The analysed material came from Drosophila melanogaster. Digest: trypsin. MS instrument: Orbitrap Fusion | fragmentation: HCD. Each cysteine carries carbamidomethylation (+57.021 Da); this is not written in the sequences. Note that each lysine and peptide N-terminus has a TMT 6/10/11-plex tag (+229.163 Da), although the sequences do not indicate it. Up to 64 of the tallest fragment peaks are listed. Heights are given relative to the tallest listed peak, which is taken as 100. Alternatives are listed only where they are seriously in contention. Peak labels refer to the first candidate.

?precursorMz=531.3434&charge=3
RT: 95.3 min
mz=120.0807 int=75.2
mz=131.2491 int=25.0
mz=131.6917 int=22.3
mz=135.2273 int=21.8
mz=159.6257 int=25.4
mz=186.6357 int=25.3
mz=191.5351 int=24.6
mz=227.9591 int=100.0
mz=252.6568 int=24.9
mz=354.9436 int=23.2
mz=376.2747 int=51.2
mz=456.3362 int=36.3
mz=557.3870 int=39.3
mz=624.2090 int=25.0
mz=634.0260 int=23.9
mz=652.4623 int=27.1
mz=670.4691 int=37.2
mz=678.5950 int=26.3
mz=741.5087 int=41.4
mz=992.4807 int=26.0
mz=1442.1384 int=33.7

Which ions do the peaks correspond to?
y1 (376.2747) | b2 (456.3362) | b3 (557.3870) | b4 (670.4691) | b5 (741.5087) | b4-H2O (652.4623) | Imm-F (120.0807)

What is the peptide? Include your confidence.
LLTIAFNTLK (prob. 99%)

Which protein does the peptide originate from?
Large ribosomal subunit protein eL14 (RpL14, P55841), residues 122 to 131 (not unique: other genes encoding it, 1).

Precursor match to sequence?
A theoretical m/z of 531.3444 puts the error at -1.9 ppm.

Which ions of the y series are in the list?
y1.